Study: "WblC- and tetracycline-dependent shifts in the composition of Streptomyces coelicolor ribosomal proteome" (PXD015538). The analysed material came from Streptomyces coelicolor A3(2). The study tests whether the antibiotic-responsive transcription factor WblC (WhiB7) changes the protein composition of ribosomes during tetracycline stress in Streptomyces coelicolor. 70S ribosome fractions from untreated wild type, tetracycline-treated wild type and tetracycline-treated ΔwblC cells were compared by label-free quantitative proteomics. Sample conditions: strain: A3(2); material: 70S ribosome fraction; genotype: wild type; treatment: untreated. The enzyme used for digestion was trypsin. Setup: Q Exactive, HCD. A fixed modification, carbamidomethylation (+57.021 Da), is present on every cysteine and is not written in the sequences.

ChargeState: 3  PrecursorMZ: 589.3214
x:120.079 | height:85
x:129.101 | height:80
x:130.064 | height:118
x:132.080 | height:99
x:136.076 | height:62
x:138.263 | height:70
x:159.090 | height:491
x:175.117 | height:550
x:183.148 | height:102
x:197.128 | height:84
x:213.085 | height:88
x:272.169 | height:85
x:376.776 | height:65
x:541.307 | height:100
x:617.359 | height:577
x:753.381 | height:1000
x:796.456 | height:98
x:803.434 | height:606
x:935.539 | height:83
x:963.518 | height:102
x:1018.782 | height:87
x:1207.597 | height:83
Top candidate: RPSTVPDPLWTVIER, 90%
PTMs: none
Chemical formula: C80H128N22O23
Calculated mass: 1764.9523 Da
Precursor error: -5.6 ppm
Matched intensity: 76%
Backbone bonds with an ion: 5 of 14
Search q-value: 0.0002
Order not shown by the fragments: R1-V5, P6-D7, P8-L9, T11-E14
Peak labels:
- 159.090: imm. W
- 175.117: y1+
- 197.128: int. VP
- 213.085: int. PD
- 541.307: b5+
- 617.359: y5+
- 753.381: b7+
- 803.434: y6+
- 963.518: b9+